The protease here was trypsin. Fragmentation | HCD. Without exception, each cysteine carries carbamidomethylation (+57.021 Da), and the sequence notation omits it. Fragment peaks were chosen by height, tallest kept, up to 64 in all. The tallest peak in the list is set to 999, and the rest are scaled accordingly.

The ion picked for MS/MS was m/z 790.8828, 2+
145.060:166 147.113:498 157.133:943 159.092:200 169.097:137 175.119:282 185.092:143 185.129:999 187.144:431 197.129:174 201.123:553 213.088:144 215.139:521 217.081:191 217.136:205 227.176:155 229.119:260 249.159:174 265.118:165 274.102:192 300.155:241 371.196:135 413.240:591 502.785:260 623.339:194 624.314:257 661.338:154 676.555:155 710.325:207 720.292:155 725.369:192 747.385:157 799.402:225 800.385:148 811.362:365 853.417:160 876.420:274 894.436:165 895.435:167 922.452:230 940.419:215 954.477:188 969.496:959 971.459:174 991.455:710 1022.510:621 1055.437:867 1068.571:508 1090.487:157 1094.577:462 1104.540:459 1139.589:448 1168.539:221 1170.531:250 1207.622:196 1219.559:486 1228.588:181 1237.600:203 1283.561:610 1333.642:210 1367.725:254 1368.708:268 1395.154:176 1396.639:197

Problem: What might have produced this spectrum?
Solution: ALLDIDETM(ox)TTWR
Certainty: very strong
Next best: n/a

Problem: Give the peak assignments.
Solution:
ion	m/z
a2	157.133
imm(W)	159.092
y1	175.119
b2	185.129
b4	413.240
b6-H2O	623.339
y5	710.325
b8-H2O	853.417
y7-CH4SO	876.420
y7	940.419
b9-CH4SO	954.477
y8-CH4SO	991.455
y8	1055.437
y9	1168.539
y10-CH4SO	1219.559
y10	1283.561
y11	1396.639

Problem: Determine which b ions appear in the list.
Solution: b2 and b4.

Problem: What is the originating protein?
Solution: Tryptophan 2,3-dioxygenase (kynA, Q6MM37, Bdellovibrio bacteriovorus), residues 280 to 292.

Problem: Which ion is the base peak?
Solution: mz=185.129; ion=b2; description=the first 2 residues (AL), charge 1+